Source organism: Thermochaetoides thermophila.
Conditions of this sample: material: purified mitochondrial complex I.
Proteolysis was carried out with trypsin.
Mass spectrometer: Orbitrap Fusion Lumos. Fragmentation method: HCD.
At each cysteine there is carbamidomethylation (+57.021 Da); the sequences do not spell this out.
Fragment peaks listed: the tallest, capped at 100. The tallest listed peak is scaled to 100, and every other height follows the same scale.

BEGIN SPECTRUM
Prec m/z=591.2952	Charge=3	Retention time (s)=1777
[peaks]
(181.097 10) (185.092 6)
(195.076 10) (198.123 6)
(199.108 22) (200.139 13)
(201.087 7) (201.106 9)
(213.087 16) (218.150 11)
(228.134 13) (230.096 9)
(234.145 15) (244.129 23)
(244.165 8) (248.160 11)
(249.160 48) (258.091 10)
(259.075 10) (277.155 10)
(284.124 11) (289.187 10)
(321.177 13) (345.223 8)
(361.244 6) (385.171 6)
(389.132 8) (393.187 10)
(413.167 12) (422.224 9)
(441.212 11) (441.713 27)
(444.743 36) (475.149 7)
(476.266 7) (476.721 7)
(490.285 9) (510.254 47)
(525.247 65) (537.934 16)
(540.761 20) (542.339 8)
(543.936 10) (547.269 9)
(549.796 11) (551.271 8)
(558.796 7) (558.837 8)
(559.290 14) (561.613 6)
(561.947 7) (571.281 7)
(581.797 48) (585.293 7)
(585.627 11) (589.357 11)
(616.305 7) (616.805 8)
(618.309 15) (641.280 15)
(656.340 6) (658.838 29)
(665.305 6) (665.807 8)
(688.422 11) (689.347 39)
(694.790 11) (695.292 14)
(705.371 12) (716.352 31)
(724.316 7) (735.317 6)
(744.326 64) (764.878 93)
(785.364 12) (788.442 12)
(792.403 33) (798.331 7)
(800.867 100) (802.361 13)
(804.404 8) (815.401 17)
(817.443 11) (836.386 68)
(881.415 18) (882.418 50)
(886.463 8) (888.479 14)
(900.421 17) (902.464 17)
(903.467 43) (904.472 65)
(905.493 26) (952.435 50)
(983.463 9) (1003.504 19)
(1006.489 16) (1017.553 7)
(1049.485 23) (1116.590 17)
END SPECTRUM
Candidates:
1. AATPDAEIDAKAAEEAAK	0.99
Molecular formula: C74H122N20O30
Calculated mass: 1770.8636 Da
Error: +0.1 ppm
Intensity explained: 29%
Backbone bonds with an ion: 13 of 17
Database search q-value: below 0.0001
Protein's organism: Chaetomium thermophilum
Precursor neutral mass: 1770.864 Da
Fragment annotation:
* 218.15 = y2+
* 289.19 = y3+
* 547.27 = y5+
* 618.31 = y6+
* 689.35 = y7+
* 817.44 = y8+
* 888.48 = y9+
* 444.74 = y9++
* 1003.50 = y10+
* 1116.59 = y11+
* 558.80 = y11++
* 658.84 = y13++
* 716.35 = y14++
* 764.88 = y15++
* 510.25 = y15+++
* 815.40 = y16++
* 543.94 = y16+++
* 244.13 = b3+
* 200.14 = y2-H2O+
* 201.11 = y4-NH3++
* 549.80 = y11-H2O++
* 585.29 = precursor-H2O+++
* 284.12 = int. PDA
* 385.17 = int. ATPD
* 413.17 = int. PDAE
* 641.28 = int. PDAEID
* 585.63 = precursor-H2O+++ 13C